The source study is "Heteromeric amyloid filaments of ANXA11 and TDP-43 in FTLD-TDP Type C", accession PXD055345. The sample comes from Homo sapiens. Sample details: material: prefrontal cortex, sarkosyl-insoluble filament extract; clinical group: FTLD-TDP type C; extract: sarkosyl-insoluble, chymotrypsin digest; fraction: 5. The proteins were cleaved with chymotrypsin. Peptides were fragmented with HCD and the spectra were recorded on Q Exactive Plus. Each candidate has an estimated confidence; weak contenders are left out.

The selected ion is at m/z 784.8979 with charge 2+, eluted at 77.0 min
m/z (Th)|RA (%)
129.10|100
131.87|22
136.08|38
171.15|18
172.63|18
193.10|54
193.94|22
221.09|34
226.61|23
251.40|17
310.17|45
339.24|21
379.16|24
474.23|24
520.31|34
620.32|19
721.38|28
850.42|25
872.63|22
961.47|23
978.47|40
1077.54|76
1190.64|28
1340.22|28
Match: GYGTLVQEGGSPIKY
Chance of being right: 0.99
Chemical formula: C71H109N17O23
Matched intensity: 58%
Backbone bonds with an ion: 7 of 14
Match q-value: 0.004
Organism: Homo sapiens
Cleavage: one end was not made by the enzyme
Residues whose order the peaks leave open: G1-Y2, G3-T4, V6-Q7, G9-S11, P12-I13, K14-Y15
Ions assigned: 136.08 imm Y, 193.10 a(2), 221.09 b(2), 310.17 y(2), 339.24 internal-PIK, 379.16 b(4), 474.23 b(5)-18, 520.31 y(4), 721.38 y(7), 850.42 y(8), 961.47 y(9)-17, 1077.54 y(10), 1190.64 y(11)